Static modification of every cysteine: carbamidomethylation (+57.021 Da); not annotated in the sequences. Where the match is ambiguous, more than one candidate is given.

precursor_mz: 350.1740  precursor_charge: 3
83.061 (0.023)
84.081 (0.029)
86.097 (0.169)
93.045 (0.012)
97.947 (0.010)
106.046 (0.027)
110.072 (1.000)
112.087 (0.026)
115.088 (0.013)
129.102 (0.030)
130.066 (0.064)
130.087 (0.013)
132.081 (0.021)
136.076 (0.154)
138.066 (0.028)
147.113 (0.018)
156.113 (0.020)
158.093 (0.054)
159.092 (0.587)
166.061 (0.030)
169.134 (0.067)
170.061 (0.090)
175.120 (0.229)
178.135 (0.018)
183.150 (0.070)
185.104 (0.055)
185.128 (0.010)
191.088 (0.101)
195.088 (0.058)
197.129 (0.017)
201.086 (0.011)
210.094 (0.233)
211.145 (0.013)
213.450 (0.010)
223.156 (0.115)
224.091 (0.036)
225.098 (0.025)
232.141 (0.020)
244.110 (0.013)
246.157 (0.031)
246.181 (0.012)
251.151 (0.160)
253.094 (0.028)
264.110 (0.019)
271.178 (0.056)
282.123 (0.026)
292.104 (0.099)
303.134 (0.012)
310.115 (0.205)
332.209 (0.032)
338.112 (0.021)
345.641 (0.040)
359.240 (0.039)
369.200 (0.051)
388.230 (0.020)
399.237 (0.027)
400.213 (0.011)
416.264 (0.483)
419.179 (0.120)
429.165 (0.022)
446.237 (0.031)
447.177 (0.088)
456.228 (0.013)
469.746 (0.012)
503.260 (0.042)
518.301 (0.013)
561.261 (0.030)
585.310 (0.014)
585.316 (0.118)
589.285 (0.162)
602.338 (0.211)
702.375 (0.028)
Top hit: HGDHWGALR
Conf.: firm, 99%
Mods: none; Calculated mass: 1047.4999 Da; Precursor error: +0.3 ppm; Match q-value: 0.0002; Protein match: Metallo-hydrolase (SRIMR7_31315, A0ABY3Z8L9); Protein's organism: Streptomyces rimosus; Observed mass: 1047.500 Da; Residues whose order the peaks leave open: A7-L8
Assigned peaks: 110.072: imm(H), 159.092: imm(W), 416.264: y4, 175.120: y1, 602.338: y5, 310.115: b3, 86.097: imm(L/I), 419.179: a4, 585.316: y5-17, 292.104: b3-18, 447.177: b4, 195.088: b2, 271.178: y2-17, 158.093: y1-17, 345.641: b6^2+, 359.240: y3, 224.091: b4^2+, 253.094: DH internal, 399.237: y4-17, 112.087: imm(R-17), 282.123: a3, 225.098: DH-28 internal, 429.165: b4-18, 244.110: WG internal, 456.228: y8^2+, 185.128: AL internal

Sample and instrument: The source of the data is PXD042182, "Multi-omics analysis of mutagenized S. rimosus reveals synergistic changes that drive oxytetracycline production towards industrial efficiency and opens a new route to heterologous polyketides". The sample comes from Streptomyces rimosus subsp. rimosus. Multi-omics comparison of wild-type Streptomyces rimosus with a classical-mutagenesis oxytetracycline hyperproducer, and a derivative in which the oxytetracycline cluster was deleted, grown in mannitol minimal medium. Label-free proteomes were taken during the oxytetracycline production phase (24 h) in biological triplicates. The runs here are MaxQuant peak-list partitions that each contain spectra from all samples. Conditions of this sample: material: cells. The protease here was trypsin. The instrument was Q Exactive HF. Processing: isotope clusters collapsed and converted to charge 1; other peaks left as measured.